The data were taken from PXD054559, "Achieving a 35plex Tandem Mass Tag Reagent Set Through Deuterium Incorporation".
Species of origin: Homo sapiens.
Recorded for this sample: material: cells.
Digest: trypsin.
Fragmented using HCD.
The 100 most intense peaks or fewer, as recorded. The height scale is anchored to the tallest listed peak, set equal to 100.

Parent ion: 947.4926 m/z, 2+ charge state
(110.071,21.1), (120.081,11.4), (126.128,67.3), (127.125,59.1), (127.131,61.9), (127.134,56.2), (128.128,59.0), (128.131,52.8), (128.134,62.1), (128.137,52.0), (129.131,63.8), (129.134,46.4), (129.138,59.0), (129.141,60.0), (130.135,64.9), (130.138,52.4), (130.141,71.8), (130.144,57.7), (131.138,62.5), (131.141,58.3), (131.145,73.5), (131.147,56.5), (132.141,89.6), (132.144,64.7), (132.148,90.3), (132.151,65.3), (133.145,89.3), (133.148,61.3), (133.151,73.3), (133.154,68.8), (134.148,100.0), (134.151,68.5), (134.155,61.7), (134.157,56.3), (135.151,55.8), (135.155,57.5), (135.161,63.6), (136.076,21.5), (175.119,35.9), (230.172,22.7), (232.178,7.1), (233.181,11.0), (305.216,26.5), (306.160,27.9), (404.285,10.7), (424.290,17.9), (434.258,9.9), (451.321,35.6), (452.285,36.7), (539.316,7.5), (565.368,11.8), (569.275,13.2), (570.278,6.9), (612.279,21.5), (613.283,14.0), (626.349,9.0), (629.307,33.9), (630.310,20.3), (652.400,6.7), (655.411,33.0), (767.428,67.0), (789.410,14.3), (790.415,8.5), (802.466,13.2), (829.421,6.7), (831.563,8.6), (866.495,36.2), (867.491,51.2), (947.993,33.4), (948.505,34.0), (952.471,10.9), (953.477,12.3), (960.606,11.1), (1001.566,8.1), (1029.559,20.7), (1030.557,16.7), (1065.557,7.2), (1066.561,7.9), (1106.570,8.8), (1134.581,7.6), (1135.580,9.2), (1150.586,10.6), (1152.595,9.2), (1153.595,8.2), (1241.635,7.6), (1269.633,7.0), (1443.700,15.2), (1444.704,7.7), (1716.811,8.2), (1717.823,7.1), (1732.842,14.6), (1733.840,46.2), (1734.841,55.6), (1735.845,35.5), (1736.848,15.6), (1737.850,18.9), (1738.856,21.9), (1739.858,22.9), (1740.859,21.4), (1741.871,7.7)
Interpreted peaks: imm(F) (120.081), tag reporter (126.128), tag reporter (127.125), tag reporter (127.131), tag reporter (127.134), tag reporter (128.128), tag reporter (128.131), tag reporter (128.134), tag reporter (128.137), tag reporter (129.131), tag reporter (129.134), tag reporter (129.138), tag reporter (129.141), tag reporter (130.135), tag reporter (130.138), tag reporter (130.141), tag reporter (130.144), tag reporter (131.138), tag reporter (131.141), tag reporter (131.145), tag reporter (131.147), tag reporter (132.141), tag reporter (132.144), tag reporter (132.148), tag reporter (132.151), tag reporter (133.145), tag reporter (133.148), tag reporter (133.151), tag reporter (133.154), tag reporter (134.148), tag reporter (134.151), tag reporter (134.155), tag reporter (134.157), tag reporter (135.151), tag reporter (135.155), tag reporter (135.161), imm(Y) (136.076), y(1) (175.119), whole tag (305.216), y(2) (306.160), a(1) (424.290), b(1) (452.285), b(2) (539.316), y(5)-NH3 (612.279), y(5)-NH3 13C (613.283), b(3) (626.349), y(5) (629.307), y(5) 13C (630.310), b(4) (789.410), b(4) 13C (790.415), y(7) (829.421), b(5) (952.471), b(5) 13C (953.477), b(6) (1065.557), b(6) 13C (1066.561), b(7)-H2O (1134.581), b(7)-H2O 13C (1135.580), b(7) (1152.595), b(7) 13C (1153.595)
Proposed peptides:
1. [TMTpro]-FSSYYLSLPPEMR | 0.99
Chemical formula: C82[13C]7H133N17[15N]2O24S
Mass error: +2.1 ppm
Intensity explained: 76%
Bond coverage: 10 of 12
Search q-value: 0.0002
Taxon: Homo sapiens
Neutral mass: 1892.971 Da
Residues whose order the peaks leave open: P9-E11